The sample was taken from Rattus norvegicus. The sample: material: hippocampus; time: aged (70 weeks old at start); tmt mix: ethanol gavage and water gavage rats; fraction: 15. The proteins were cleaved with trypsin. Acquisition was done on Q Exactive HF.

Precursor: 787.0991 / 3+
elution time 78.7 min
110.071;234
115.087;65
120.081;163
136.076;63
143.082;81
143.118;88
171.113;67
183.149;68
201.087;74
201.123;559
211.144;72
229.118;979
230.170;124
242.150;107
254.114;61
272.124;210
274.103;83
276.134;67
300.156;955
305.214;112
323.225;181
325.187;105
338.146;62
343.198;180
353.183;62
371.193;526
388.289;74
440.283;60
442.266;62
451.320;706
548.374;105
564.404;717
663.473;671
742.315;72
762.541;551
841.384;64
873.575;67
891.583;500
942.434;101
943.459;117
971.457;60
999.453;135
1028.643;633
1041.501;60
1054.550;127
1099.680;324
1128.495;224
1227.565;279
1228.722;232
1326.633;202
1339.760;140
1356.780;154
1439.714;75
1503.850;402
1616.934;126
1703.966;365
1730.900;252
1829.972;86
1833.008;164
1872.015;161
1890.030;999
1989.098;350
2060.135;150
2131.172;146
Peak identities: {"451.320": "y1", "564.404": "y2", "663.473": "y3", "762.541": "y4", "891.583": "y5", "1028.643": "y6", "1099.680": "y7", "1228.722": "y8", "1356.780": "y9", "1503.850": "y10", "1616.934": "y11", "1703.966": "y12", "1833.008": "y13", "1890.030": "y14", "1989.098": "y15", "2060.135": "y16", "2131.172": "y17", "229.118": "b2", "300.156": "b3", "371.193": "b4", "873.575": "y5-H2O", "1339.760": "y9-NH3", "1872.015": "y14-H2O", "353.183": "b4-H2O", "201.123": "a2", "343.198": "a4", "115.087": "internal-AA-CO", "143.082": "internal-AA", "143.118": "internal-AV-CO", "171.113": "internal-AV", "201.087": "internal-EA", "242.150": "internal-AAV", "254.114": "internal-EAA-H2O", "272.124": "internal-EAA", "274.103": "internal-GES", "276.134": "internal-FQ", "338.146": "internal-EAH", "110.071": "immonium H", "120.081": "immonium F", "305.214": "intact tag"}
Proposed peptide: VEAAVGESLFQEAHEVVLK(tmtpro)
Confidence: very strong, 99%
Alternative assignments: none close
Elemental formula: C100[13C]7H172N24[15N]2O33 | Mass error: -0.0 ppm | Matched intensity: 82% | Bonds covered: 17 of 18 | Species: Rattus norvegicus | Precursor neutral mass: 2358.275 Da | Order not shown by the fragments: V1-E2